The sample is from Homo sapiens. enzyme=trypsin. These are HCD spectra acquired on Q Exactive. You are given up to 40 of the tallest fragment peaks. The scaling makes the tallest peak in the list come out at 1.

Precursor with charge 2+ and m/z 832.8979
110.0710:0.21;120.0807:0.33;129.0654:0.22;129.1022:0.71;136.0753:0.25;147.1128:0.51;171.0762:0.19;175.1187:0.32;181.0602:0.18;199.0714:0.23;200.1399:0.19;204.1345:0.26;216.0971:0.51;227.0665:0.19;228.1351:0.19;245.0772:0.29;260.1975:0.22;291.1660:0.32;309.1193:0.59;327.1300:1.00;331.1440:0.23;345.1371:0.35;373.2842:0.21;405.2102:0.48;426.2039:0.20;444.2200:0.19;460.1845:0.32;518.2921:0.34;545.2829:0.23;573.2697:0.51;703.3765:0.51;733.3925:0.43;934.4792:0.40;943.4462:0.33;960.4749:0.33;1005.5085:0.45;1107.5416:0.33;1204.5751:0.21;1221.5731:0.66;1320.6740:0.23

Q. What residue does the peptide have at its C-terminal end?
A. Lysine [K].

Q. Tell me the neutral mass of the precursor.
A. 1663.781 Da, calculated as (m/z − 1.00728) × 2.

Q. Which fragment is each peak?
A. imm(F) (120.0807), y1-H2O (129.1022), y1 (147.1128), b2-H2O (199.0714), internal QV-CO (200.1399), y2 (204.1345), internal SQ (216.0971), internal QV (228.1351), y3 (291.1660), b3-H2O (327.1300), b3 (345.1371), y4 (405.2102), b4-H2O (426.2039), y5 (518.2921), y7 (703.3765), y9-NH3 (943.4462), y9 (960.4749), y10 (1107.5416), y11 (1221.5731)

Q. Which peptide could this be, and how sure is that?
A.
- ESQVNFQEGQLNSGK [very strong]

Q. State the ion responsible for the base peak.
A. The ion b3-H2O gives the peak at m/z 327.1300; it corresponds to the first 3 residues (ESQ), charge 1+ after loss of water.

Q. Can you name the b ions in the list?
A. b3.

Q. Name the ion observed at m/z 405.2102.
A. The identity of the m/z 405.2102 peak is y4: the last 4 residues (NSGK), charge 1+.